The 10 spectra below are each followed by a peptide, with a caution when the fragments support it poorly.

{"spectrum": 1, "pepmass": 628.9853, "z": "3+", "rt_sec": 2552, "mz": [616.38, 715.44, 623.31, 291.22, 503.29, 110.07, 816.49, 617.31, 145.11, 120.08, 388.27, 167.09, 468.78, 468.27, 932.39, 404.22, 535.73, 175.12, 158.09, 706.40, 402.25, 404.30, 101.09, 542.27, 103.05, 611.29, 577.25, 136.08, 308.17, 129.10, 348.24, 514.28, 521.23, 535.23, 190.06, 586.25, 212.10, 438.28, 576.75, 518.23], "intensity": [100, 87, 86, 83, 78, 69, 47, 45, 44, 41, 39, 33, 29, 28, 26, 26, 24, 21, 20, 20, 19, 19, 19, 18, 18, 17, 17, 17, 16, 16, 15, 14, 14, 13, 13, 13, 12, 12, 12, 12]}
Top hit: (itraq4)-YSFC(pam)TDHTVLVQTR - likely
Interpreted peaks: 175.12 y1; 404.22 y3; 503.29 y4; 616.38 y5; 715.44 y6; 816.49 y7; 308.17 b1; 542.27 b3; 932.39 b6; 535.23 b7 2+; 158.09 y1-NH3; 468.27 y8-H2O 2+; 576.75 b8-H2O 2+; 514.28 a3; 623.31 precursor-NH3 3+; 110.07 imm H; 120.08 imm F; 136.08 imm Y; 145.11 tag ion; 468.78 y8-H2O 2+ iso1

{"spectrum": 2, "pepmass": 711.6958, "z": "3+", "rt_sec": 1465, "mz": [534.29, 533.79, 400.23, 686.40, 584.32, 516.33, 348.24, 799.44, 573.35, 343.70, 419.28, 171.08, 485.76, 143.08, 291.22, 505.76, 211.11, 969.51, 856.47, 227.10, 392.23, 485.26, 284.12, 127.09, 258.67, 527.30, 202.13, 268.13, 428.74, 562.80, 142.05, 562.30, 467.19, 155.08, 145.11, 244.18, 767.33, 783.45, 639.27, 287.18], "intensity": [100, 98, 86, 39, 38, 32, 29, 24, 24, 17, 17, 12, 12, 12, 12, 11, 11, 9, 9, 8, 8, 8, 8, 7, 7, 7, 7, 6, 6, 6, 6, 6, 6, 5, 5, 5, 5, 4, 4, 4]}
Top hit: (itraq4)-VGP(ox)P(ox)GPSGNAGPP(ox)GP(ox)P(ox)GPAGK(itraq4) - likely
Interpreted peaks: 291.22 y1; 348.24 y2; 419.28 y3; 516.33 y4; 258.67 y4 2+; 573.35 y5; 287.18 y5 2+; 686.40 y6; 343.70 y6 2+; 799.44 y7; 400.23 y7 2+; 856.47 y8; 428.74 y8 2+; 969.51 y9; 533.79 y10 2+; 562.30 y11 2+; 244.18 b1; 527.30 b4; 584.32 b5; 127.09 GP-CO internal; 143.08 GP(ox)-CO internal; 155.08 GP internal; 171.08 GP(ox) internal; 211.11 PP(ox) internal; 227.10 P(ox)P(ox) internal; 268.13 P(ox)GP internal; 284.12 GP(ox)P(ox) internal; 534.29 y10 2+ iso1; 562.80 y11 2+ iso1

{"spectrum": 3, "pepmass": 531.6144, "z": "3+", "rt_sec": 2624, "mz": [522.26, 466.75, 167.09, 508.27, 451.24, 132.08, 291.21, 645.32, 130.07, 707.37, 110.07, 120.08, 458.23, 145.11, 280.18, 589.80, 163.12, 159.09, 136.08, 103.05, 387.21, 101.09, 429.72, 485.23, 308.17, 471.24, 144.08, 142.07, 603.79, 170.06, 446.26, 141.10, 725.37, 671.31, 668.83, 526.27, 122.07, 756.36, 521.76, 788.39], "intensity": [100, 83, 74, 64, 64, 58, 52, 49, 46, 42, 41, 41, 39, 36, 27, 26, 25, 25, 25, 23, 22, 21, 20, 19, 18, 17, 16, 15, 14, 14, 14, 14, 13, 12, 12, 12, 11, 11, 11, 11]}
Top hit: (itraq4)-LGMFNIQH(cam)C(cam)K(itraq4) - probable
Modified residues: an iTRAQ 4-plex tag on the N-terminus, carbamidomethylation on H8, carbamidomethylation on C9 and an iTRAQ 4-plex tag on K10
Error: +0.4 ppm
Backbone bonds with an ion: 5 of 9
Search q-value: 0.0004
From protein: Alpha-1-antitrypsin (SERPINA1, P01009)
Protein's organism: Homo sapiens
Interpreted peaks: 291.21 y1; 451.24 y2; 645.32 y3; 446.26 b3; 707.37 b5; 756.36 y4-NH3; 110.07 imm H; 120.08 imm F; 145.11 tag ion

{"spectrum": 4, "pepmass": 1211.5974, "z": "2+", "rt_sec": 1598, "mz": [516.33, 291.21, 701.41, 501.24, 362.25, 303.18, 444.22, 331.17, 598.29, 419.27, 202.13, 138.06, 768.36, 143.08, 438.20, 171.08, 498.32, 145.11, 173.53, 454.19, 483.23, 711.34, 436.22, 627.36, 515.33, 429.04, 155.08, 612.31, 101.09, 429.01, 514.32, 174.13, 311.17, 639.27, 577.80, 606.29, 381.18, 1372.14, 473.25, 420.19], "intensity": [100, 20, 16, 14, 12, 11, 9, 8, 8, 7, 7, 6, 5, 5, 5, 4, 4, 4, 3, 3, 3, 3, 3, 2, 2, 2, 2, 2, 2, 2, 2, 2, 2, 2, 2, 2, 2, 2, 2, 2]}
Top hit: (itraq4)-GEP(ox)GPP(ox)GPAGFAGPP(ox)GADGQPGAK(itraq4) - likely
Interpreted peaks: 291.21 y1; 362.25 y2; 419.27 y3; 516.33 y4; 701.41 y6; 202.13 b1; 331.17 b2; 444.22 b3; 501.24 b4; 598.29 b5; 711.34 b6; 768.36 b7; 498.32 y4-H2O; 627.36 y5-NH3; 483.23 b4-H2O; 174.13 a1; 303.18 a2; 473.25 a4; 143.08 P(ox)G-CO internal; 155.08 GP internal; 171.08 P(ox)G internal; 381.18 P(ox)GPP(ox) internal; 436.22 PP(ox)GPA internal; 438.20 P(ox)GPP(ox)G internal; 454.19 PP(ox)GAD internal; 145.11 tag ion

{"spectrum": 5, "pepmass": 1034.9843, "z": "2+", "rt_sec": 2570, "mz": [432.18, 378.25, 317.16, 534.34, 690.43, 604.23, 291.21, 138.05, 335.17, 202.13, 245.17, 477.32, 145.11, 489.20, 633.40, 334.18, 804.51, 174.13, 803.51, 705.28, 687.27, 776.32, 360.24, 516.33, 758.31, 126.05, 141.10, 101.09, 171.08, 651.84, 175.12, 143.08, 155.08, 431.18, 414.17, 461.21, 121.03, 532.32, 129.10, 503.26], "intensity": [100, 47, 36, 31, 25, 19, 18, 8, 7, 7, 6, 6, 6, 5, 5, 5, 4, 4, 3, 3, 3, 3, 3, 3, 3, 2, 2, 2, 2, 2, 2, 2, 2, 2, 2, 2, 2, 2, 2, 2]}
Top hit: (itraq4)-GDN(deam)GDTAC(cam)SNEIGVGVSK(itraq4) - confident
Modified residues: an iTRAQ 4-plex tag on the N-terminus, deamidation on N3, carbamidomethylation on C8 and an iTRAQ 4-plex tag on K18
Error: -4.0 ppm
Backbone bonds with an ion: 14 of 17
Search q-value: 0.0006
From protein: Fibrillin-1 (FBN1, P35555)
Protein's organism: Homo sapiens
Interpreted peaks: 291.21 y1; 378.25 y2; 477.32 y3; 534.34 y4; 633.40 y5; 690.43 y6; 803.51 y7; 202.13 b1; 317.16 b2; 432.18 b3; 489.20 b4; 604.23 b5; 705.28 b6; 776.32 b7; 360.24 y2-H2O; 516.33 y4-H2O; 414.17 b3-H2O; 687.27 b6-H2O; 758.31 b7-H2O; 174.13 a1; 461.21 a4; 145.11 tag ion

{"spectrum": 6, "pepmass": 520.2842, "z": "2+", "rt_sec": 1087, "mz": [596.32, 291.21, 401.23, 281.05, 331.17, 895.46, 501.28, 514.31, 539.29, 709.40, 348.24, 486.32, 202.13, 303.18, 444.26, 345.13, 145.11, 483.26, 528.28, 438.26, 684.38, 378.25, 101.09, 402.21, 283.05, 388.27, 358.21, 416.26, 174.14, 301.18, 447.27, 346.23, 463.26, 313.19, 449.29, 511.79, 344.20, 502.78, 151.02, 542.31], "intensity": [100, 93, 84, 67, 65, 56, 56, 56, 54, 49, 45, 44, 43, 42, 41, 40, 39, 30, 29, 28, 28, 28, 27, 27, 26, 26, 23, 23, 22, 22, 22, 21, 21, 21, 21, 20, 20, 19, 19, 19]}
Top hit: (itraq4)-GEIGPP(ox)GPR - possible
Interpreted peaks: 539.29 y5; 596.32 y6; 709.40 y7; 202.13 b1; 331.17 b2; 444.26 b3; 501.28 b4; 174.14 a1; 303.18 a2; 416.26 a3; 145.11 tag ion

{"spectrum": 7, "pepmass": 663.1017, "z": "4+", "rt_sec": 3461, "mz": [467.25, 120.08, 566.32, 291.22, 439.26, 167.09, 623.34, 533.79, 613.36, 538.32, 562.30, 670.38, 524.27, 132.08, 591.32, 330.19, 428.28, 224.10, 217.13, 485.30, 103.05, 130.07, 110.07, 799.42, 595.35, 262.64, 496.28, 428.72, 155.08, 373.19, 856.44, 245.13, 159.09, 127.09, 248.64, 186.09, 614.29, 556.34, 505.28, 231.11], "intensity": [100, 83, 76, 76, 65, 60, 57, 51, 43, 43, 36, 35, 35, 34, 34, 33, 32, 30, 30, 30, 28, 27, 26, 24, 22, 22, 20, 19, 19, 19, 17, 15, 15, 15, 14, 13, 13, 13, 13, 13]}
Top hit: unassigned

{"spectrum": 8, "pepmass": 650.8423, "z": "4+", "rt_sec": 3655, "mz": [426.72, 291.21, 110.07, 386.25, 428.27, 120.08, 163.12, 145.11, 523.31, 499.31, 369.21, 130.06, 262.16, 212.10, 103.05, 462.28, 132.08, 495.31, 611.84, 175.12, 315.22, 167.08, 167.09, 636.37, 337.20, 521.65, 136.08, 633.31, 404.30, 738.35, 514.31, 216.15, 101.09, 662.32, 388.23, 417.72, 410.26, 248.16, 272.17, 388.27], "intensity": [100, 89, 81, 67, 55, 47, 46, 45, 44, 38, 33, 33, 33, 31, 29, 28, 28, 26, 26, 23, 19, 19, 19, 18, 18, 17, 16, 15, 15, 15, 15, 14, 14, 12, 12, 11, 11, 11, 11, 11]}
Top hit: (itraq4)-AVAHVDDMPNALSALSDLHAHK(itraq4) - confident
Modified residues: an iTRAQ 4-plex tag on the N-terminus and an iTRAQ 4-plex tag on K22
Error: -0.7 ppm
Backbone bonds with an ion: 12 of 21
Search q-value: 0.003
From protein: Hemoglobin subunit alpha (HBA1, P69905)
Protein's organism: Homo sapiens
Termini: one end was not made by the enzyme
Interpreted peaks: 291.21 y1; 428.27 y2; 499.31 y3; 636.37 y4; 611.84 y10 2+; 216.15 b1; 315.22 b2; 386.25 b3; 523.31 b4; 262.16 b4 2+; 369.21 b6 2+; 426.72 b7 2+; 633.31 b11 2+; 410.26 y2-H2O; 417.72 b7-H2O 2+; 495.31 a4; 212.10 PN internal; 110.07 imm H; 145.11 tag ion

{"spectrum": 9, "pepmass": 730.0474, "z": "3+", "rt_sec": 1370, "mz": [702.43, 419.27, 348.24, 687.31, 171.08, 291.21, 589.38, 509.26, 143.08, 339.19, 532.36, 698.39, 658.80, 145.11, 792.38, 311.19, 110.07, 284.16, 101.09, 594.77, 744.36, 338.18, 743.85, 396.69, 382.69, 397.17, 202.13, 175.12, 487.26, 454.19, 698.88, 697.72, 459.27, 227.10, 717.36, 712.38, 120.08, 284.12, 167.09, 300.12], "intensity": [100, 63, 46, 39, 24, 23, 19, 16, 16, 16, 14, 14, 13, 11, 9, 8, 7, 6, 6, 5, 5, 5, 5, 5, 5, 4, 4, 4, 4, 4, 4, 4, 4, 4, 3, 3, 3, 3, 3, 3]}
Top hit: (itraq4)-GHP(ox)GP(ox)P(ox)GPP(ox)GEQGLP(ox)GLAGK(itraq4) - likely
Interpreted peaks: 291.21 y1; 348.24 y2; 419.27 y3; 532.36 y4; 589.38 y5; 702.43 y6; 698.88 y13 2+; 202.13 b1; 339.19 b2; 509.26 b4; 792.38 b7; 396.69 b7 2+; 594.77 b11 2+; 658.80 b12 2+; 687.31 b13 2+; 743.85 b14 2+; 311.19 a2; 143.08 P(ox)G-CO internal; 171.08 P(ox)G internal; 227.10 P(ox)P(ox) internal; 284.12 P(ox)GP(ox) internal; 284.16 GLP(ox) internal; 300.12 P(ox)GE internal; 397.17 P(ox)GP(ox)P(ox) internal; 454.19 P(ox)GP(ox)P(ox)G internal; 110.07 imm H; 145.11 tag ion; 744.36 b14 2+ iso1

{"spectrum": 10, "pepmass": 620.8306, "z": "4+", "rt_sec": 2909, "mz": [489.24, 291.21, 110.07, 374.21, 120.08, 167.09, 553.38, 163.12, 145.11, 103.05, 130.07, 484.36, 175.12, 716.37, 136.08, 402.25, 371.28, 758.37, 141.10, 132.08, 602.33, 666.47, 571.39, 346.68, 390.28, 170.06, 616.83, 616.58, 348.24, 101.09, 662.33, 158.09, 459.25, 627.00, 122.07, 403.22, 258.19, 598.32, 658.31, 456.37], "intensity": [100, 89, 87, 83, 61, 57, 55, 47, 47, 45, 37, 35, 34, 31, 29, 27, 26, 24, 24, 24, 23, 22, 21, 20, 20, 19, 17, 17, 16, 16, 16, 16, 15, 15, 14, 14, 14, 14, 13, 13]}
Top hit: (itraq4)-ILISLATGH(cam)REEGGENLDQAR - unlikely; alternatively (itraq4)-ILISLATGHREEGGE(cam)NLDQAR - unlikely; alternatively (itraq4)-ILISLATGHREE(cam)GGENLDQAR - unlikely; alternatively (itraq4)-ILISLATGHRE(cam)EGGENLDQAR - unlikely
The peaks do not settle the modification site.
Interpreted peaks for the first candidate: 175.12 y1; 374.21 y3; 489.24 y4; 602.33 y5; 716.37 y6; 258.19 b1; 371.28 b2; 484.36 b3; 571.39 b4; 627.00 b16 3+; 158.09 y1-NH3; 553.38 b4-H2O; 666.47 b5-H2O; 456.37 a3; 616.58 precursor-NH3 4+; 110.07 imm H; 145.11 tag ion; 616.83 precursor-NH3 4+ iso1

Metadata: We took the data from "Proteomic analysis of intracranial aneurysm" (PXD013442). In terms of species, the sample is from Homo sapiens. The proteins were cleaved with trypsin. Setup: LTQ Orbitrap, HCD.